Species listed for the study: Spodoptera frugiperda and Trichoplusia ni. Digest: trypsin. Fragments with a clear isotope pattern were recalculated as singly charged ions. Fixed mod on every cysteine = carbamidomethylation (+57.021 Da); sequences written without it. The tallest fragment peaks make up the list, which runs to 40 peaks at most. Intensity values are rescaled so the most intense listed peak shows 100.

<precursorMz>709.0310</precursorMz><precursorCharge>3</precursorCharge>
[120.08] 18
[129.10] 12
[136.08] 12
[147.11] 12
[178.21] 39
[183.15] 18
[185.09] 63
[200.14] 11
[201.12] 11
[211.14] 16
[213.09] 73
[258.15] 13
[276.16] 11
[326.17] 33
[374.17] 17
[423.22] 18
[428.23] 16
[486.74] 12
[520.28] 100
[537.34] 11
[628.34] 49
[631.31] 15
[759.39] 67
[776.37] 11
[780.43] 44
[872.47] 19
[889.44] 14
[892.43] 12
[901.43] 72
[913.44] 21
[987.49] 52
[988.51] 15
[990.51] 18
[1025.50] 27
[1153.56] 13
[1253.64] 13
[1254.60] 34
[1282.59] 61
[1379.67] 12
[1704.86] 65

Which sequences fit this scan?
IPINVNEMNIDLMSISGHK
Match probability: 99%

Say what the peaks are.
- 147.11: y1
- 428.23: y4
- 628.34: y6
- 759.39: y7
- 872.47: y8
- 987.49: y9
- 901.43: y16^2
- 211.14: b2
- 537.34: b5
- 780.43: b7
- 1025.50: b9
- 129.10: y1-H2O
- 892.43: y16-H2O^2
- 183.15: a2
- 258.15: internal ISG

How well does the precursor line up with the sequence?
Theory gives m/z 709.0309; the error is then +0.2 ppm.

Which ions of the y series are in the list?
y1, y4, y6, y7, y8, y9 and y16.

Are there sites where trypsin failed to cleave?
Zero.